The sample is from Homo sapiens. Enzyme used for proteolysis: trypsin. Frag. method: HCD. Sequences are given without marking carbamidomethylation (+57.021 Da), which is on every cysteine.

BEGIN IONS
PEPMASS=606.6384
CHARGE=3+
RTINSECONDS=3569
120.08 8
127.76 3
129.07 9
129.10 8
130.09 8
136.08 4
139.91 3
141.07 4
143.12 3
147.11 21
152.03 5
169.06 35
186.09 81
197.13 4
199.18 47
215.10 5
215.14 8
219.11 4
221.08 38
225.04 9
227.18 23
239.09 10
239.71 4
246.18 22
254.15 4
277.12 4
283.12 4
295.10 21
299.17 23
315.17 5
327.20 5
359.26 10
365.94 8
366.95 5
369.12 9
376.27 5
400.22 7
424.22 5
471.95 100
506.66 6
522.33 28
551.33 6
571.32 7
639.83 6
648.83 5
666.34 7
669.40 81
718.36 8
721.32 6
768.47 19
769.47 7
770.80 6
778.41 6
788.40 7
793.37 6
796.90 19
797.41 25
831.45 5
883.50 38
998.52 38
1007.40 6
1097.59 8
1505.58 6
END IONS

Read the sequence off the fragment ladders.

Precursor at m/z 606.6384 and 3+, hence neutral mass 1816.893 Da.

y-ion series, C-terminus onward, starting at 19.018 (water plus a proton):
y1 147.11: +128.09 = K
y2 246.18: +99.07 = V
y3 359.26: +113.08 = L/I
y4 522.33: +163.07 = Y
y5 669.40: +147.07 = F
y6 768.47: +99.07 = V
y7 883.50: +115.03 = D
y8 998.52: +115.02 = D
y9 1097.59: +99.07 = V
Interval from the last y ion to the full peptide (MH+): 720.31 = an open gap

b ladder as read from the N-terminus, with a proton (1.007) as the base:
b2 186.09: +185.08 = perhaps A + N, or G + Q (order unknown)
b3 299.17: +113.08 = L/I
b4 400.22: +101.05 = T
b(n) 721.32: +321.10 = an open gap

Partial sequence: {185.08}LT{321.10}VDDVFYLVK. Each L may be isoleucine.

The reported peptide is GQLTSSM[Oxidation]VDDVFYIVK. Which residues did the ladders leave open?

GQ weighs 185.080, for the gap of 185.08.
SSM[Oxidation] weighs 321.099, for the gap of 321.10.
The whole peptide comes to 1816.892 Da, against 1816.893 measured.

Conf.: confident
Explained peaks: imm(F) = 120.08 | y1-H2O = 129.10 | y1-NH3 = 130.09 | imm(Y) = 136.08 | y1 = 147.11 | b2-NH3 = 169.06 | b2 = 186.09 | int LT-H2O = 197.13 | int VD = 215.10 | int LT = 215.14 | y2 = 246.18 | b3 = 299.17 | y3 = 359.26 | b4 = 400.22 | int FYI = 424.22 | y4 = 522.33 | y11²⁺ = 666.34 | y5 = 669.40 | b7 = 721.32 | y6 = 768.47 | y7 = 883.50 | y8 = 998.52 | y9 = 1097.59